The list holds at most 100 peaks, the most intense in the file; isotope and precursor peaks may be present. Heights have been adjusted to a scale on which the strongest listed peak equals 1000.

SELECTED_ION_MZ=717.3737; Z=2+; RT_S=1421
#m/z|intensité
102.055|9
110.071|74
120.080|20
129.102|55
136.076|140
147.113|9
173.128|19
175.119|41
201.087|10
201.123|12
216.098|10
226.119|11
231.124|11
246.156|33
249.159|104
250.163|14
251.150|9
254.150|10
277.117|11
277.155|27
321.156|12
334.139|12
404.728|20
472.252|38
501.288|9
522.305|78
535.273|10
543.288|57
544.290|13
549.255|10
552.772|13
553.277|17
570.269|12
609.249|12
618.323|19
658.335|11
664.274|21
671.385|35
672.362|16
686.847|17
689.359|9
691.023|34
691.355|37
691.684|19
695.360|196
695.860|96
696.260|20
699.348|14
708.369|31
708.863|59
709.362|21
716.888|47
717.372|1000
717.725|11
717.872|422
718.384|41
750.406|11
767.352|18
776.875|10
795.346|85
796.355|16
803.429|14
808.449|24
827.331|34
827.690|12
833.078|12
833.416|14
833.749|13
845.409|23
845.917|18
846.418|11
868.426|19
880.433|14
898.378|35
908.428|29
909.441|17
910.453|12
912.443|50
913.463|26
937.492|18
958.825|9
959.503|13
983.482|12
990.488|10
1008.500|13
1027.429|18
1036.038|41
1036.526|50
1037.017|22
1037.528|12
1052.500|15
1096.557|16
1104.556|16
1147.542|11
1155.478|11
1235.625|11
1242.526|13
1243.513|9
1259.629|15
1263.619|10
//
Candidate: TPAREELDALYR, secure
Calculated mass: 1432.7310 Da
Share of listed intensity explained: 50%
Backbone bonds with an ion: 7 of 11
Source protein: Replication restart protein PriA (priA, B2ULA1)
Species: Akkermansia muciniphila
Measured neutral mass: 1432.733 Da
Stretches of unproven order: T1-P2, A3-R4, L7-D8
What each peak is: precursor^2 at 717.372; precursor^2 13C at 717.872; immonium Y at 136.076; y(4) at 522.305; precursor-17^2 at 708.863; b(8) at 912.443; y(1) at 175.119; precursor-18^2 at 708.369; precursor-17^2 13C at 709.362; y(10)^2 at 618.323; b(10) at 1096.557; b(11) at 1259.629; y(8) at 1008.500; y(2)-17 at 321.156; b(9) at 983.482; y(10) at 1235.625; y(6) at 750.406; y(11)-17^2 at 658.335; y(8)-18 at 990.488; immonium E at 102.055

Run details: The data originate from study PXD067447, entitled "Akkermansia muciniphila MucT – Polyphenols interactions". The sample was obtained from Akkermansia muciniphila ATCC BAA-835. Sample conditions: strain: MucT (ATCC BAA-835); material: cells; medium: basal medium; treatment: vehicle control; time: 12 h. The proteins underwent trypsin digestion. Setup: Orbitrap Exploris 480, HCD.